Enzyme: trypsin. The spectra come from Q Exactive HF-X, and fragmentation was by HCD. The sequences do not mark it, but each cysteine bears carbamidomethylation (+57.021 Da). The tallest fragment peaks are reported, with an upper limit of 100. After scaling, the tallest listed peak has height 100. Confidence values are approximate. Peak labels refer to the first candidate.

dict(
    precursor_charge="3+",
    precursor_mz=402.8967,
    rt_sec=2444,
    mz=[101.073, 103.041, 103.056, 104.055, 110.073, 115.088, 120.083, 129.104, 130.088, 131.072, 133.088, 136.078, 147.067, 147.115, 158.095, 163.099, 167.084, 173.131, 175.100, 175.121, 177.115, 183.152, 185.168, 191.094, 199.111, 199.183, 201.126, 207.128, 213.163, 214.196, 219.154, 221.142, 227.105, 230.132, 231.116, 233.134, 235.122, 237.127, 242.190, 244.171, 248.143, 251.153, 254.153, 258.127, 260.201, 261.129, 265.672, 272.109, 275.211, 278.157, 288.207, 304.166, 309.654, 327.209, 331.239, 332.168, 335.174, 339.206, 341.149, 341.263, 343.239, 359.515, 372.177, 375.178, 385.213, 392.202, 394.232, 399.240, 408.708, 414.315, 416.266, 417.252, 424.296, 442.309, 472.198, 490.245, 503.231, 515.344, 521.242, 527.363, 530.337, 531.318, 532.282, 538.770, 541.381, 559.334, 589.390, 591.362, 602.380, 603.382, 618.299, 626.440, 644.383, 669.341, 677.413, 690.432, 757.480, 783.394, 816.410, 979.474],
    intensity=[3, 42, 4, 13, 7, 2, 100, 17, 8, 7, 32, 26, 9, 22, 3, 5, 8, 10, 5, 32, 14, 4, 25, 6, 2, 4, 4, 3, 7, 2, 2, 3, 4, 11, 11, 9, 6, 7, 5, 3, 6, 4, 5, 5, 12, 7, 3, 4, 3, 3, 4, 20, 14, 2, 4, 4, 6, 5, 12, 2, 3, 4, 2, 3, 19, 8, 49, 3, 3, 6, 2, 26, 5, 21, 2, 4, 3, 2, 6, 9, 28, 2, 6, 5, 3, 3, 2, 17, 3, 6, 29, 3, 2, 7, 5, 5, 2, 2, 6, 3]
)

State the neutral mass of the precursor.
1205.668 Da, calculated as (m/z − 1.00728) × 3.

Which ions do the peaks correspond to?
y1: 147.115
y2: 278.157
y3: 392.202
y4: 521.242
y5: 618.299
y5^2: 309.654
b2: 242.190
b3: 343.239
b4: 442.309
y1-H2O: 129.104
y1-NH3: 130.088
y2-NH3: 261.129
y3-NH3: 375.178
y4-H2O: 503.231
b4-H2O: 424.296
b7-H2O^2: 399.240
a2: 214.196
a4: 414.315
int PEN: 341.149
Imm-M: 104.055
Imm-F: 120.083

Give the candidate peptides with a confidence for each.
1) KLTVFPENMK [0.99]

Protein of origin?
Adenylosuccinate lyase (purB, A0AAW8R9B3, Carnobacterium divergens), residues 333 to 342 (other genes whose proteins hold it: 1).

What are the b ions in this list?
b2, b3 and b4.